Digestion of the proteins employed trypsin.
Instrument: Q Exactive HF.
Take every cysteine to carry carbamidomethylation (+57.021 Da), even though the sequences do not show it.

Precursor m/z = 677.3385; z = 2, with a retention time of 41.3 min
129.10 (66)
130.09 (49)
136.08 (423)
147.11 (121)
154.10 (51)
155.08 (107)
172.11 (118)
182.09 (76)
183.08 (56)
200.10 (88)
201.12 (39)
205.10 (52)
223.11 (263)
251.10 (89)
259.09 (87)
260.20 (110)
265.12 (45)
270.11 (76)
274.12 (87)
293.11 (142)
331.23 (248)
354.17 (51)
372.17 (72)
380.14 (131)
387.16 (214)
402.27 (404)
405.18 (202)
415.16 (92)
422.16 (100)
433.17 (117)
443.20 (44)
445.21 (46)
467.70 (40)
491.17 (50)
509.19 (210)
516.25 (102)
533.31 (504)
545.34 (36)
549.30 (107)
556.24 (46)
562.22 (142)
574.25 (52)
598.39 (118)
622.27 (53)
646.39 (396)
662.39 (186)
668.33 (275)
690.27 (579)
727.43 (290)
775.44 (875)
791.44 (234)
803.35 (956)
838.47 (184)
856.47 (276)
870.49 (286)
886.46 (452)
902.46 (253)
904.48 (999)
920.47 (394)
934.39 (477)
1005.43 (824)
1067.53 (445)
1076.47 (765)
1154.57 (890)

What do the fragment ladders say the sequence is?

In neutral form, the 2+ precursor at m/z 677.3385 has a mass of 1352.662 Da.

Reading from the C-terminal end, the y series starts at water plus a proton (19.018):
y1 147.11: +128.09 = K
y2 260.20: +113.09 = L/I
y3 331.23: +71.03 = A
y4 402.27: +71.04 = A
y5 533.31: +131.04 = M
y6 646.39: +113.08 = L/I
y7 775.44: +129.05 = E
y8 904.48: +129.04 = E
y10 1154.57: +250.09 = a gap consistent with S + Y
How far from the last y ion to MH+? 199.10 = a gap consistent with A + Q

Together the steps give <199.10><250.09>EELMAALK, with each open stretch written as its mass. L is written for L/I.

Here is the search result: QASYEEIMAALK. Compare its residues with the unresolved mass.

Gap 199.10 -> QA (199.096)
Gap 250.09 -> SY (250.095)
Total: 1352.665 Da calculated, 1352.662 Da from the precursor.

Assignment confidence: confident
What each peak is:
y8 904.48
b7-18 803.35
y10 1154.57
y7 775.44
b9-18 1005.43
b10-18 1076.47
b6-18 690.27
y5 533.31
b8-18 934.39
y8-18 886.46
Imm-Y 136.08
y4 402.27
y6 646.39
precursor-18^2 668.33
internal-SY-28 223.11
y3 331.23
internal-SYEE 509.19
internal-YE 293.11
b5-17 562.22
internal-SYE 380.14
y1 147.11
a2 172.11
b4-17 433.17
y2 260.20
internal-YEE 422.16
internal-SY 251.10
b2 200.10
internal-MAA 274.12
internal-EE 259.09
b2-18 182.09
b3-17 270.11
y1-18 129.10
b2-17 183.08
y1-17 130.09
internal-EIMA 445.21
internal-YE-28 265.12